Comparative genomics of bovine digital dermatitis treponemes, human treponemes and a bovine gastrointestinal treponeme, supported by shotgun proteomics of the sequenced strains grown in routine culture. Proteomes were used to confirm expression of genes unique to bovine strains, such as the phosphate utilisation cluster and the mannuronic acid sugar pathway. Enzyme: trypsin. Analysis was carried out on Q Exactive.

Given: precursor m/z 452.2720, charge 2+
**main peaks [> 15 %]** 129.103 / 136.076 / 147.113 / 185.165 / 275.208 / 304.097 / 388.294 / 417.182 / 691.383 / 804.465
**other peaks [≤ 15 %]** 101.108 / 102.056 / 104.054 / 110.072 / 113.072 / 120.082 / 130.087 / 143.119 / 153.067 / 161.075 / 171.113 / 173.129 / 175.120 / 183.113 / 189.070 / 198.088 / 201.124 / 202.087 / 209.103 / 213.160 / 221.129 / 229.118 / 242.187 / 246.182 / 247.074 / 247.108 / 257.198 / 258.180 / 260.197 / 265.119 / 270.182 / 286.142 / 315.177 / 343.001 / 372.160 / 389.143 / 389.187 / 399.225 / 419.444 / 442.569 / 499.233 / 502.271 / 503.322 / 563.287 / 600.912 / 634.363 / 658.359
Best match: VLGMDLKK
Confidence in the match: 0.99
Alternatives: -
Mods: none | Theoretical neutral mass: 902.5259 Da | Mass error: +3.9 ppm | Bond coverage: 7 of 7 | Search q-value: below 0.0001 | Precursor neutral mass: 902.529 Da
Identified fragments: 101.108 [imm(K)]; 104.054 [imm(M)]; 129.103 [y1-H2O]; 130.087 [y1-NH3]; 143.119 [int LG-CO]; 147.113 [y1]; 161.075 [int GM-CO]; 171.113 [int LG]; 185.165 [a2]; 189.070 [int GM]; 201.124 [int DL-CO]; 213.160 [b2]; 229.118 [int DL]; 242.187 [a3]; 247.074 [int MD]; 257.198 [y2-H2O]; 258.180 [y2-NH3]; 270.182 [b3]; 275.208 [y2]; 304.097 [int GMD]; 388.294 [y3]; 417.182 [int LGMD]; 503.322 [y4]; 634.363 [y5]; 691.383 [y6]; 804.465 [y7]